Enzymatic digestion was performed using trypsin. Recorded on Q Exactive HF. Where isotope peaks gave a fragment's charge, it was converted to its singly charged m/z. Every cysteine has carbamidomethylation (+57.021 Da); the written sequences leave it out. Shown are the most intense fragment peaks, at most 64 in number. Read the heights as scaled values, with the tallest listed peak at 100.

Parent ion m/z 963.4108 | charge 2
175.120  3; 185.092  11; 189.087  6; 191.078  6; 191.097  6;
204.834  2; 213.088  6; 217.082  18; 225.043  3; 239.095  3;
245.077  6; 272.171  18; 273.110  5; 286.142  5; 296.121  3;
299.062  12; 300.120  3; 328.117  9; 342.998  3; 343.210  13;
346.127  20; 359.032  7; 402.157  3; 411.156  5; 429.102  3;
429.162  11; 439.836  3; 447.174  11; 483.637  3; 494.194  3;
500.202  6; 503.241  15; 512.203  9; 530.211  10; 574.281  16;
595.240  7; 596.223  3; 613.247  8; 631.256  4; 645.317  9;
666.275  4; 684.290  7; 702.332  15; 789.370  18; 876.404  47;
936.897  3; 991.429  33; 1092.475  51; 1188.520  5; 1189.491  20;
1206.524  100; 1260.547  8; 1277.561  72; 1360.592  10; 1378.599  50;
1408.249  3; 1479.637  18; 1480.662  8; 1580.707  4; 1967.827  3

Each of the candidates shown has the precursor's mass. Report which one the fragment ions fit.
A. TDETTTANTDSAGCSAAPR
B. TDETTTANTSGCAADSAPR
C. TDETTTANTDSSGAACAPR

Select C (TDETTTANTDSSGAACAPR). Count the b and y ions that match: 15 for A, 13 for B and 19 for C.

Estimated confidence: 99%
Identified fragments: 175.12 is y1 | 189.09 is a2 | 217.08 is b2 | 245.08 is internal-DE | 272.17 is y2 | 328.12 is b3-H2O | 343.21 is y3 | 346.13 is b3 | 429.16 is b4-H2O | 447.17 is b4 | 503.24 is y4 | 530.21 is b5-H2O | 574.28 is y5 | 631.26 is b6-H2O | 645.32 is y6 | 702.33 is y7 | 789.37 is y8 | 876.40 is y9 | 991.43 is y10 | 1092.48 is y11 | 1188.52 is y12-H2O | 1189.49 is y12-NH3 | 1206.52 is y12 | 1260.55 is y13-NH3 | 1277.56 is y13 | 1360.59 is y14-H2O | 1378.60 is y14 | 1479.64 is y15 | 1580.71 is y16